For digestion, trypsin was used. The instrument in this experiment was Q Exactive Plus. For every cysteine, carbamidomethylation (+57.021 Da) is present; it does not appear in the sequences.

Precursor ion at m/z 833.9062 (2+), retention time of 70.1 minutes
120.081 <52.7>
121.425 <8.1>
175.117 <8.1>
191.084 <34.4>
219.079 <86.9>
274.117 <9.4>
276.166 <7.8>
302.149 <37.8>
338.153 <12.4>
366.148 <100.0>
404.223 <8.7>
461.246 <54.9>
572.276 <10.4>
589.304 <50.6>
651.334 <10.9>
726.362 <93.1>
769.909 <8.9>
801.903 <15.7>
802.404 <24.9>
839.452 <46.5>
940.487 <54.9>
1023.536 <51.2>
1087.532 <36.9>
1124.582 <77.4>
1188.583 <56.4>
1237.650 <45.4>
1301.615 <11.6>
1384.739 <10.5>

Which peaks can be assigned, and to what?
* 175.12 = y1 +R
* 276.17 = y2 +T
* 404.22 = y4 +GA
* 461.25 = y5 +G
* 589.30 = y6 +Q
* 726.36 = y7 +H
* 839.45 = y8 +L
* 940.49 = y9 +T
* 1087.53 = y10 +M(+15.99)
* 1188.58 = y11 +T
* 651.33 = y12++ +L
* 219.08 = b2 +M(+15.99)A
* 366.15 = b3 +F
* 572.28 = y6-NH3
* 1023.54 = y10-CH4SO
* 1124.58 = y11-CH4SO
* 1384.74 = y13-CH4SO
* 302.15 = b3-CH4SO
* 191.08 = a2
* 338.15 = a3
* 801.90 = p-CH4SO++
* 120.08 = Imm-F
* 802.40 = p-CH4SO++ isotope

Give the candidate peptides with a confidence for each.
M(+15.99)AFLTM(+15.99)TLHQGGATR [0.99]

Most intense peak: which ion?
m/z 366.148 represents b3, namely the first 3 residues (MAF), charge 1+.

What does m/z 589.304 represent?
At m/z 589.304: y6, corresponding to the last 6 residues (QGGATR), charge 1+.

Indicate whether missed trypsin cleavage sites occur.
Count: 0.

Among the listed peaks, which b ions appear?
b2 and b3.